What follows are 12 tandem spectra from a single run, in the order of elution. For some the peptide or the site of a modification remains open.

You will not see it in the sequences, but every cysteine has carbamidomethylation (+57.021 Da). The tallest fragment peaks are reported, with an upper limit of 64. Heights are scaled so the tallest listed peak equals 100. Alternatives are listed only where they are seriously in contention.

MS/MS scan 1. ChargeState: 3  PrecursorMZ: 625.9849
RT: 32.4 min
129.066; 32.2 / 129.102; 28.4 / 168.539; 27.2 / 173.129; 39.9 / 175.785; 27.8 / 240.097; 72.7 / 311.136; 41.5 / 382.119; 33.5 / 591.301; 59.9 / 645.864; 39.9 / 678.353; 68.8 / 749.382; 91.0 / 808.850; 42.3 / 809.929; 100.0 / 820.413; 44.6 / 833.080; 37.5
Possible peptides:
1) EQAEQTLKQAASTDSLR [very likely, 90%]
Cleavages seen: 6 of 16
Identified fragments: 591.301: y5+; 678.353: y6+; 749.382: y7+; 820.413: y8+; 645.864: y12++; 809.929: y15++; 240.097: b2-H2O+; 311.136: b3-H2O+

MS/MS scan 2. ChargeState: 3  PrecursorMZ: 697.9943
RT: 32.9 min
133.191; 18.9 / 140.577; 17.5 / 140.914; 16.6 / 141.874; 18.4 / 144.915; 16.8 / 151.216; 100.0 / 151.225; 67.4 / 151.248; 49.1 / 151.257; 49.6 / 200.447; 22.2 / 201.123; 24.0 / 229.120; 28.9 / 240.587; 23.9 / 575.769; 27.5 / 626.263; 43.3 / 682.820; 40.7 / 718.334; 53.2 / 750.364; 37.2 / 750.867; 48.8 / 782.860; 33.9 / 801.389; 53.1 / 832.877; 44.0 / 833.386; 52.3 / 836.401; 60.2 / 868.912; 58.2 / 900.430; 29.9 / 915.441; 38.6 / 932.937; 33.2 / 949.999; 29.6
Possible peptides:
1) VEQATQAIPM(ox)ERWCGGSR [very likely, 90%]
Cleavages seen: 5 of 17
Identified fragments: 626.263: y10++; 682.820: y11++; 718.334: y12++; 832.877: y14++; 229.120: b2+; 201.123: a2+

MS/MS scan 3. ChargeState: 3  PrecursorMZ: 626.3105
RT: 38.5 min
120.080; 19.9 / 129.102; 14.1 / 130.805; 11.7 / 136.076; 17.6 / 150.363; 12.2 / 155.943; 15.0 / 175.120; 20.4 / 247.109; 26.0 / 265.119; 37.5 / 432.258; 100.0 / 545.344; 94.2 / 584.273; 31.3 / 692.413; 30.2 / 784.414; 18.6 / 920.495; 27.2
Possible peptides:
1) EYGSKYTQNNFITGVR [very likely, 90%]
Cleavages seen: 5 of 15
Identified fragments: 175.120: y1+; 432.258: y4+; 545.344: y5+; 692.413: y6+; 920.495: y8+; 265.119: a2+; 120.080: imm(F); 136.076: imm(Y)

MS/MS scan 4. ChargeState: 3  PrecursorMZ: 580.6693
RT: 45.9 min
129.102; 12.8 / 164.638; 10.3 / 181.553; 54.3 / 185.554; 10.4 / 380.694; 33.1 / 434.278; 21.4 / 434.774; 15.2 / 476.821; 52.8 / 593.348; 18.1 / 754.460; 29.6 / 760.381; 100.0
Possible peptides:
1) RLQLKDIIPTQMQR [toss-up, 60%]
Identified fragments: 760.381: y6+; 380.694: y6++; 754.460: b6+; 434.278: b7++

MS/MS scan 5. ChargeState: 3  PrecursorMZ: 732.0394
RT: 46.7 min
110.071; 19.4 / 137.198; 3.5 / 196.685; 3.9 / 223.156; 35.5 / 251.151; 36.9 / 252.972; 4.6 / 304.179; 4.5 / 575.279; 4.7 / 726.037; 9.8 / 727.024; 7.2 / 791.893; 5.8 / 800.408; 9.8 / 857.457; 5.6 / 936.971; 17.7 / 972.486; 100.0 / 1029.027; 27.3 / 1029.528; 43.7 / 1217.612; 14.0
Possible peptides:
1) HLACLPREPGLCTWQSLR [very likely, 90%]
Cleavages seen: 5 of 17
Identified fragments: 1217.612: y10+; 800.408: y13++; 936.971: y15++; 972.486: y16++; 1029.027: y17++; 251.151: b2+; 791.893: y13-NH3++; 304.179: b3-H2O+; 223.156: a2+; 726.037: precursor-H2O+++; 110.071: imm(H); 1029.528: y17++ iso1

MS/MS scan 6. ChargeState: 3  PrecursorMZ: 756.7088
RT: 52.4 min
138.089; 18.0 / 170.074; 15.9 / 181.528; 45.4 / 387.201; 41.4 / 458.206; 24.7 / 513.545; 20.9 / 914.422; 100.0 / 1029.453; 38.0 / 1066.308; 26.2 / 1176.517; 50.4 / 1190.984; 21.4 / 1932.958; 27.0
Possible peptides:
1) HELGKVEVTVFDPDSLDPDR [toss-up, 60%]
Identified fragments: 387.201: y3+; 914.422: y8+; 1029.453: y9+; 1176.517: y10+

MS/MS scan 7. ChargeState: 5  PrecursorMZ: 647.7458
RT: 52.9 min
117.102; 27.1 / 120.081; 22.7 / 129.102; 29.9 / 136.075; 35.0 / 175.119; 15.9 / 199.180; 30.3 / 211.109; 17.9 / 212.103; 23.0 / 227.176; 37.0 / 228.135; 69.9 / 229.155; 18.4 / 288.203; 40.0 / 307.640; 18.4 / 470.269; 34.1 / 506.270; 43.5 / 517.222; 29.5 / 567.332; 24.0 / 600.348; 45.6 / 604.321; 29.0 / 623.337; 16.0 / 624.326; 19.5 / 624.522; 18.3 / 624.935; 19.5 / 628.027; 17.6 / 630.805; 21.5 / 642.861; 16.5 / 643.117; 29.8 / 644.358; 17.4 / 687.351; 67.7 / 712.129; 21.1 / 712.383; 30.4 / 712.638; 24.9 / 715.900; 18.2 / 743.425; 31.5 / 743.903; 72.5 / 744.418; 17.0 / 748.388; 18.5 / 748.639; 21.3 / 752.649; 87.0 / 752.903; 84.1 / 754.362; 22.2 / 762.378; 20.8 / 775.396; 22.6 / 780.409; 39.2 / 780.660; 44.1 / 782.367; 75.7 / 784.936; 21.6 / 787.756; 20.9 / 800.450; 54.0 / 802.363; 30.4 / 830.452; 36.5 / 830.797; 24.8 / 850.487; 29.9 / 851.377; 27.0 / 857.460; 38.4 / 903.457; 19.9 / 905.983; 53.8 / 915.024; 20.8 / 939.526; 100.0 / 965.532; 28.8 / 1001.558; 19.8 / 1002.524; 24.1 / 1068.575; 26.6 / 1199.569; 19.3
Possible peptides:
1) VQYDLQKANSSATETINKLKVQEQELTR [very likely, 90%]
Cleavages seen: 9 of 27
Identified fragments: 175.119: y1+; 775.396: y6+; 903.457: y7+; 1002.524: y8+; 743.425: y12++; 850.487: y14++; 567.332: y14+++; 915.024: y15++; 965.532: y16++; 228.135: b2+; 211.109: b2-NH3+; 857.460: b7-H2O+; 136.075: imm(Y)

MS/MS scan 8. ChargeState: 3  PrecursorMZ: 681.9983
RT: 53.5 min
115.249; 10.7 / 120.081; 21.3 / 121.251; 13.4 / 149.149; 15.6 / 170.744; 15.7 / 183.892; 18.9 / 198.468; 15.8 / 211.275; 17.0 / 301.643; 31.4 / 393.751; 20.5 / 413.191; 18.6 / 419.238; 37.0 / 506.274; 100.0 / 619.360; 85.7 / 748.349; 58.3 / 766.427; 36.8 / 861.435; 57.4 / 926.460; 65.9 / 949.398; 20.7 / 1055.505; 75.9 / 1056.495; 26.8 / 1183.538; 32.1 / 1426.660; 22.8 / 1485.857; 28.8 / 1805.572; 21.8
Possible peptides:
1) KSSSETQIQECFLSPFR [near certain, 99%]
Cleavages seen: 8 of 16
Identified fragments: 419.238: y3+; 506.274: y4+; 619.360: y5+; 766.427: y6+; 926.460: y7+; 1055.505: y8+; 748.349: b7+; 861.435: b8+; 301.643: b6-H2O++; 120.081: imm(F)

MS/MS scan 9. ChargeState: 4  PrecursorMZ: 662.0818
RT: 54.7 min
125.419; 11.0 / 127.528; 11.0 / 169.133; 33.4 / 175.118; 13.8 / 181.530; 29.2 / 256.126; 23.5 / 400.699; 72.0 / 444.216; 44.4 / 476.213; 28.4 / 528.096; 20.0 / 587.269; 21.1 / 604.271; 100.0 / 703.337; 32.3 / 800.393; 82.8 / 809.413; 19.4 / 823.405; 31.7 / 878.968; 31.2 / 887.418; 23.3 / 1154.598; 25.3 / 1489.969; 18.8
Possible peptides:
1) SPAYSVSTIEPREDLLSPVQDADR [very likely, 90%]
Cleavages seen: 8 of 23
Identified fragments: 175.118: y1+; 476.213: y4+; 604.271: y5+; 703.337: y6+; 800.393: y7+; 400.699: y7++; 887.418: y8+; 444.216: y8++; 256.126: b3+; 823.405: b15++

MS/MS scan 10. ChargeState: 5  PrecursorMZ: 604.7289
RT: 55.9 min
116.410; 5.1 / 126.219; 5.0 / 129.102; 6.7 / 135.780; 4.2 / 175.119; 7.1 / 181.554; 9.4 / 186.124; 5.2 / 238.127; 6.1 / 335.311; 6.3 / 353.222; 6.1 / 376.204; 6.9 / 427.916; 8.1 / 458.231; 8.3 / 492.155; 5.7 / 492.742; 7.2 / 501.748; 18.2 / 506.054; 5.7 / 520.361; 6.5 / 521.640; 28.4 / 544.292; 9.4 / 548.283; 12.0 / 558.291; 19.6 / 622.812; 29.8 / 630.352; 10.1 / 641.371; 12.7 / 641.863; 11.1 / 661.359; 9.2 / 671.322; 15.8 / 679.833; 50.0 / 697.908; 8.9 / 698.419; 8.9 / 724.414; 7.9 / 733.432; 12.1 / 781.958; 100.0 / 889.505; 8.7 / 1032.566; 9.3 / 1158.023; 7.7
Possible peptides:
1) KIREESGDSLENVPALHLLKELNATSR [very likely, 90%]
Cleavages seen: 11 of 26
Identified fragments: 175.119: y1+; 548.283: y5+; 641.371: y11++; 427.916: y11+++; 697.908: y12++; 733.432: y13++; 781.958: y14++; 521.640: y14+++; 458.231: b8++; 501.748: b9++; 558.291: b10++; 622.812: b11++; 679.833: b12++; 492.742: b9-H2O++; 671.322: b12-NH3++

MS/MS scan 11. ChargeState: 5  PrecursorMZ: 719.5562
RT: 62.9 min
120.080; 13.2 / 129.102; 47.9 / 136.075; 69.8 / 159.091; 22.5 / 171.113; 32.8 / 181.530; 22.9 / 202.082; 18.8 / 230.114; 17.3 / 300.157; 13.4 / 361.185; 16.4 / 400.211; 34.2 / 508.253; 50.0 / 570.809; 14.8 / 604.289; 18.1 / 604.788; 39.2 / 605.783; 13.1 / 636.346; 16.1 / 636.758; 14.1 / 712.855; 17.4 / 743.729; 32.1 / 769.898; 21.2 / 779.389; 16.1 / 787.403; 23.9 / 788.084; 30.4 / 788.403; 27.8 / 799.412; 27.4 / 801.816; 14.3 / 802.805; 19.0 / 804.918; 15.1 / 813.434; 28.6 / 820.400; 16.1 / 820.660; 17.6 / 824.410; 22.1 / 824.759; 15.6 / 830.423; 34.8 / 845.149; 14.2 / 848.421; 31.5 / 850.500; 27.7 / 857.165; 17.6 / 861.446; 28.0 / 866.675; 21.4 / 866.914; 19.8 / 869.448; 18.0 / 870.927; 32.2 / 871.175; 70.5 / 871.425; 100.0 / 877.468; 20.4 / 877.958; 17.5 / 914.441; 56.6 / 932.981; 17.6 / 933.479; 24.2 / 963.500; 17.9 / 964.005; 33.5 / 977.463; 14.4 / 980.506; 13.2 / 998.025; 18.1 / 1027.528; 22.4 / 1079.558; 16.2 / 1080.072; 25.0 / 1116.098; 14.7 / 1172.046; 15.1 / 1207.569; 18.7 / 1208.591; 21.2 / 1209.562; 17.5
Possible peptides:
1) LGEEQKYEEQMAYLQQKELDLIDYKFGER [near certain, 99%]
Cleavages seen: 17 of 28
Identified fragments: 361.185: y3+; 508.253: y4+; 636.346: y5+; 799.412: y6+; 400.211: y6++; 914.441: y7+; 1027.528: y8+; 570.809: y9++; 813.434: y13++; 877.468: y14++; 998.025: y16++; 1079.558: y17++; 743.729: y18+++; 787.403: y19+++; 171.113: b2+; 300.157: b3+; 848.421: b7+; 977.463: b8+; 804.918: y13-NH3++; 932.981: y15-NH3++; 120.080: imm(F); 136.075: imm(Y); 933.479: y15-NH3++ iso1

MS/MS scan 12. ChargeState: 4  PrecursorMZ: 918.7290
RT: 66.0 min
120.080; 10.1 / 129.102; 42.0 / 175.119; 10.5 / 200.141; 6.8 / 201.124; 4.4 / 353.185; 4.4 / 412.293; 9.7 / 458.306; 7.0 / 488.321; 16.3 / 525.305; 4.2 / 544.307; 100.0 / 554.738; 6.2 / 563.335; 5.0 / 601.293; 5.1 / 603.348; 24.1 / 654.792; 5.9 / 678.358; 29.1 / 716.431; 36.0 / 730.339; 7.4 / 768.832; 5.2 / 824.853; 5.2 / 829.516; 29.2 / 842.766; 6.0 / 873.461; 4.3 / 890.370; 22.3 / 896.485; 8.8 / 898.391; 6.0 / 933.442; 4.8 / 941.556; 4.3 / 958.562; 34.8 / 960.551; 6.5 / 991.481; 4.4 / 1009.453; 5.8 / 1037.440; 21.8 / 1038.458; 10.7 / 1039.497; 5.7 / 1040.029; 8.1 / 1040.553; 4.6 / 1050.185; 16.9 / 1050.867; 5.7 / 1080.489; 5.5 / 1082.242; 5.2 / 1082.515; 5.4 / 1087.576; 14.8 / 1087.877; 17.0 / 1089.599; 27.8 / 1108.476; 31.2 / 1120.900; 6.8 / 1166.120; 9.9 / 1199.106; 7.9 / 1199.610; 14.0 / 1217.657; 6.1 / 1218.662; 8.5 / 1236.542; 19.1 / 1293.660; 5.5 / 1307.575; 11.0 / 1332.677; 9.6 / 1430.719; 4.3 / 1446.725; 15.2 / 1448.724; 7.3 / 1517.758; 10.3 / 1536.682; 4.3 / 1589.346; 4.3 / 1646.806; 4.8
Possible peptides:
1) IAKVLGTEDLYDYIDKYNIELDPRFNDILGR [toss-up, 60%]
Identified fragments: 175.119: y1+; 458.306: y4+; 544.307: y9++; 1430.719: y23++; 412.293: b4+; 1087.576: y18-NH3++; 1332.677: b23-H2O++; 120.080: imm(F)
Looks chimeric with: SRELDECFAQANDQMEILDSLIR (3+), giving 488.321: y4+; 601.293: b5+; 603.348: y5+; 716.431: y6+; 730.339: b6+; 829.516: y7+; 890.370: b7+; 958.562: y8+; 1037.440: b8+; 1089.599: y9+; 1108.476: b9+; 1217.657: y10+; 1236.542: b10+; 1307.575: b11+; 1446.725: y12+

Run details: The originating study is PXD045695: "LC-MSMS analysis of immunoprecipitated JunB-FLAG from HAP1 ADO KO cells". This sample is of Homo sapiens origin. Flag-Trap immunoprecipitation of JUNB-FLAG, on-bead reduction (DTT), alkylation (chloroacetamide), overnight Arg-C digestion, C18 desalting; nanoLC (Ultimate 3000, EASY-spray) coupled to Orbitrap Eclipse, label-free DDA. Recorded for this sample: strain: HAP1; material: cells; genotype: ADO knockout, transfected with JUNB-FLAG plasmid; health: chronic myelogenous leukemia derived cell line; treatment: non-targeting control siRNA; dose: 25 nM siRNA; medium: IMDM; extract: JUNB-FLAG immunoprecipitation (Flag-Trap), Arg-C digest. Instrument = Orbitrap Eclipse; fragmentation = HCD.